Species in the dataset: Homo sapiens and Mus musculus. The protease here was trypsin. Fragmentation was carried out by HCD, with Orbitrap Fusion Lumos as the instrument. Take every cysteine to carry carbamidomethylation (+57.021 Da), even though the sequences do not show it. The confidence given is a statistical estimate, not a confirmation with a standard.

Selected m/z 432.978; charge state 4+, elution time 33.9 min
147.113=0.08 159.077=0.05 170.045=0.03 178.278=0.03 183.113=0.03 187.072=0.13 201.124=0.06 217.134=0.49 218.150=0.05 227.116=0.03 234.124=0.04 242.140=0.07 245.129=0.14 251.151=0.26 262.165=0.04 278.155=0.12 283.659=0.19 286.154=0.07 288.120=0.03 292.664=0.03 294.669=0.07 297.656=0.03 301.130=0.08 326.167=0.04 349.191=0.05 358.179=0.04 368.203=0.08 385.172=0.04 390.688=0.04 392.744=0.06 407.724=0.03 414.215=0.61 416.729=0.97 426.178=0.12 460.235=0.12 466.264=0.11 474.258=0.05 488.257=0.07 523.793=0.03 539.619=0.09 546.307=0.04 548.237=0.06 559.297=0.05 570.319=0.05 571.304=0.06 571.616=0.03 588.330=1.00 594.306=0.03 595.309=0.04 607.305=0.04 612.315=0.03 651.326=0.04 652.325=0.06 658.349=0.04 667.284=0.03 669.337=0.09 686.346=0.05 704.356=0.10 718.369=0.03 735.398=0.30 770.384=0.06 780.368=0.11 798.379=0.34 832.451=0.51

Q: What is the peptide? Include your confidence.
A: LHYPTGEVPFPRGMK (99%)

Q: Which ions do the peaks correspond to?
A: 147.11: y1, 278.16: y2, 588.33: y5, 294.67: y5^2, 735.40: y6, 368.20: y6^2, 832.45: y7, 416.73: y7^2, 466.26: y8^2, 559.30: y10^2, 658.35: y12^2, 251.15: b2, 414.22: b3, 612.32: b5, 669.34: b6, 798.38: b7, 571.30: y5-NH3, 286.15: y5-NH3^2, 718.37: y6-NH3, 594.31: b5-H2O, 297.66: b5-H2O^2, 651.33: b6-H2O, 326.17: b6-H2O^2, 780.37: b7-H2O, 390.69: b7-H2O^2, 770.38: a7, 159.08: int TG, 187.07: int GE, 217.13: int PF-CO, 245.13: int PF, 288.12: int TGE, 301.13: int HY, 385.17: int PTGE, 686.35: int PFPRGM

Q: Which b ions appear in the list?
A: b2, b3, b5, b6 and b7.

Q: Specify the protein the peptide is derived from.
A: DENN domain-containing protein 4C (DENND4C, Q5VZ89, Homo sapiens), residues 1445 to 1459.

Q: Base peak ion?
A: At m/z 588.330 the ion is y5, which denotes the last 5 residues (PRGMK), charge 1+.

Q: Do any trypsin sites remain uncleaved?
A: 1 missed, following R12.